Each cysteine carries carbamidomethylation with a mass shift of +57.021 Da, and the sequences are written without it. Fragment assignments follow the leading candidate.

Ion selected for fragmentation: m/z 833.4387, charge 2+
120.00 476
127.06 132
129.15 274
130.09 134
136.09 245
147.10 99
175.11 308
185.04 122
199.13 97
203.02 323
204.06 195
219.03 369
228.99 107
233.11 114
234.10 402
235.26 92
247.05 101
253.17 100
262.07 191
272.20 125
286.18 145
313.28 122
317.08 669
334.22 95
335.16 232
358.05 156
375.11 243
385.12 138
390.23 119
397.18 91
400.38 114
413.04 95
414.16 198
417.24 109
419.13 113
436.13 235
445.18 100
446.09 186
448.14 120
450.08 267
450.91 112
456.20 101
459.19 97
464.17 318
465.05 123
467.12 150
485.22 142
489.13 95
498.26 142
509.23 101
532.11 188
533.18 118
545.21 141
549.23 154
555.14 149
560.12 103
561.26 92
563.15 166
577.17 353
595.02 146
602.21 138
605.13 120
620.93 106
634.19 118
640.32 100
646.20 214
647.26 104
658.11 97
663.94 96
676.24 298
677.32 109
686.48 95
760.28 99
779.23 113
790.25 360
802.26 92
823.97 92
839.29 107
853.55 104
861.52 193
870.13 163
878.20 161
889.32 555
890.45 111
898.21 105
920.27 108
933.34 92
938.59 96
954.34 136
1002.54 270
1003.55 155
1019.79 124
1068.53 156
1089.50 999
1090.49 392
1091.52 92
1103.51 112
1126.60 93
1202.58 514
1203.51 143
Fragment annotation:
147.10 y1
204.06 y2
335.16 y3
450.08 y4
563.15 y5
676.24 y6
790.25 y7
889.32 y8
445.18 y8 2+
1002.54 y9
1089.50 y10
1202.58 y11
203.02 b2
317.08 b3
464.17 b4
577.17 b5
1103.51 b10
185.04 b2-H2O
446.09 b4-H2O
560.12 b5-NH3
646.20 b6-H2O
760.28 b7-NH3
175.11 a2
436.13 a4
549.23 a5
545.21 y5-H2O or y10 2+
120.00 immonium F
450.91 y4 iso1
465.05 b4 iso1
677.32 y6 iso1
890.45 y8 iso1
1003.55 y9 iso1
1090.49 y10 iso1
1203.51 y11 iso1
Best hit: AMNFLSIVNLLDMGK - almost certain
Modified residues: none
Formula: C74H124N18O21S2
Monoisotopic mass: 1664.8630 Da
Precursor error: -0.1 ppm
Intensity explained: 50%
Bond coverage: 13 of 14
From protein: LD21615p (Dmel\CG2875, Q9W4R1)
Residues: 190-204
Organism: Drosophila melanogaster

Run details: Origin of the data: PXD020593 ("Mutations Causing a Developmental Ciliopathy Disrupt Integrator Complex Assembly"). Species listed for the study: Drosophila melanogaster and Homo sapiens. Experimental condition: strain: S2. Proteins were subjected to digestion with trypsin. The instrument was Orbitrap Fusion. The fragment scans are low resolution (about ±0.5 m/z).